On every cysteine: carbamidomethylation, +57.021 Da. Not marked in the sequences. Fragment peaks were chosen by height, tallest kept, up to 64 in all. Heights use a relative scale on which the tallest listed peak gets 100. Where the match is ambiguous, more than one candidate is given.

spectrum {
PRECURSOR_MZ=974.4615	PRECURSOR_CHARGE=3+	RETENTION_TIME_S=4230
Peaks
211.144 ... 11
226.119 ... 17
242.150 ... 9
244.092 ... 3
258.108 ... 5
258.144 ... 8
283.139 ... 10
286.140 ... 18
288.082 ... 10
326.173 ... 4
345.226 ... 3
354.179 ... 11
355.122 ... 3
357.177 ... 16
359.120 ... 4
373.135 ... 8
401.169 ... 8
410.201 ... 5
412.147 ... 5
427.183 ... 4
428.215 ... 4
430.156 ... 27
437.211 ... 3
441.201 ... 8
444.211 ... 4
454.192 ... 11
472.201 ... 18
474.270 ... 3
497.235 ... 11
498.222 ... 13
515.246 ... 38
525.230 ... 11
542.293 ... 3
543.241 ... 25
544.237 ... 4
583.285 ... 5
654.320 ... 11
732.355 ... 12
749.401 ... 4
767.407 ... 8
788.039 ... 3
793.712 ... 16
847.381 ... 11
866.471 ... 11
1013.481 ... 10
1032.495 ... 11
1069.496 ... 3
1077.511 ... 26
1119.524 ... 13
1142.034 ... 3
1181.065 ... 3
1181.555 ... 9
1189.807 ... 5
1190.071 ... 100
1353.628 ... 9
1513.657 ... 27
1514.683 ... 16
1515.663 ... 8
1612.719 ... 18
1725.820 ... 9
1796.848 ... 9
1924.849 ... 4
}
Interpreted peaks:
345.226: y3 +AVR
474.270: y4 +E
732.355: y6 +EE
847.381: y7 +D
1032.495: y9 +GK
1119.524: y10 +S
1353.628: y12 +YA
1513.657: y13 +C
1612.719: y14 +V
1725.820: y15 +L
1796.848: y16 +A
1013.481: y19^2 +TGA
1077.511: y21^2 +GA
1190.071: y23^2 +PQ
258.108: b3 +AAD
373.135: b4 +D
430.156: b5 +G
543.241: b6 +L
1181.065: y23-18^2
1181.555: y23-17^2
355.122: b4-18
412.147: b5-18
525.230: b6-18
515.246: a6
211.144: internal LP
226.119: internal PQ
283.139: internal PQG
286.140: internal DGL
288.082: internal DDG
354.179: internal PQGA
359.120: internal ADDG
401.169: internal DDGL
Plausible peptides:
- AADDGLPQGATGAALVCYASGKDEEEAVR	high, 99%
Modifications: only the fixed ones; Chemical formula: C121H193N35O47S; Calculated monoisotopic mass: 2920.3509 Da; Bonds covered: 17 of 28; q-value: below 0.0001; Species: Paracoccus denitrificans

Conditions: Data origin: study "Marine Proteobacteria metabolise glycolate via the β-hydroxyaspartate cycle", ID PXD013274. The material is from Paracoccus denitrificans PD1222. The sample: strain: PD1222; material: cells; time: mid-exponential phase; extract: SDS lysate, tryptic peptides (SP3). Protein cleavage by trypsin. Instrument | Q Exactive.